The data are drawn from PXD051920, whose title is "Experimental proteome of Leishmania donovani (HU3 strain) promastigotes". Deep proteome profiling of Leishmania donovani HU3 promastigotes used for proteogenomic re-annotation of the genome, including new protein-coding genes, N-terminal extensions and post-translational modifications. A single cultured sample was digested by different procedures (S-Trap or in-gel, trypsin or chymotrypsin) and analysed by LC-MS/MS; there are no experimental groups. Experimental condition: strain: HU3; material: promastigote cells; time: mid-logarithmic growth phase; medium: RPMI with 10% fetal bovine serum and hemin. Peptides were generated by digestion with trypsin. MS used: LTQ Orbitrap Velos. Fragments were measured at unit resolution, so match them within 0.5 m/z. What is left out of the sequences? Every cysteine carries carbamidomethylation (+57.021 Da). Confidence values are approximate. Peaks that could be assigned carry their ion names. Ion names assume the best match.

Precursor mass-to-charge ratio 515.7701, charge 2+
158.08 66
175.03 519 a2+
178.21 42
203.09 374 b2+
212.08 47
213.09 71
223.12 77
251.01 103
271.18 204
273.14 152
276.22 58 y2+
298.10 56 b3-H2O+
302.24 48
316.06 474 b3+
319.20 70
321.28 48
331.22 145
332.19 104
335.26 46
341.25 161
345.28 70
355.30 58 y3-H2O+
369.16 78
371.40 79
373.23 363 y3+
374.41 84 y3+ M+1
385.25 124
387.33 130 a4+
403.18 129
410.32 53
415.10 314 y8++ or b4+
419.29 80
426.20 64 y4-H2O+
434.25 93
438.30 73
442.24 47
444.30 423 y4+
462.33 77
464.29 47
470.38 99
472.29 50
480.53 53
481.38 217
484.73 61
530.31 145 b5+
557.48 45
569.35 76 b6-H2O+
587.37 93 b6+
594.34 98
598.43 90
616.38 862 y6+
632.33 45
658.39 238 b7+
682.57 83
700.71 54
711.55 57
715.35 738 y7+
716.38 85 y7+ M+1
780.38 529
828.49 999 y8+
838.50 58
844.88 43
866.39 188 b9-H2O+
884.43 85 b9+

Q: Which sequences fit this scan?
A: AMLVDGAPEK (0.99)

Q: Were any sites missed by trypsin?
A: None present.

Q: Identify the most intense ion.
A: The identity of the m/z 828.49 peak is y8+: the last 8 residues (LVDGAPEK), charge 1+.

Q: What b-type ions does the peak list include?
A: b2, b3, b5, b6, b7 and b9.

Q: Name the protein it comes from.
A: Lsm12 protein, putative (CGC20_14145, A0A3S7XA44), residues 165 to 174.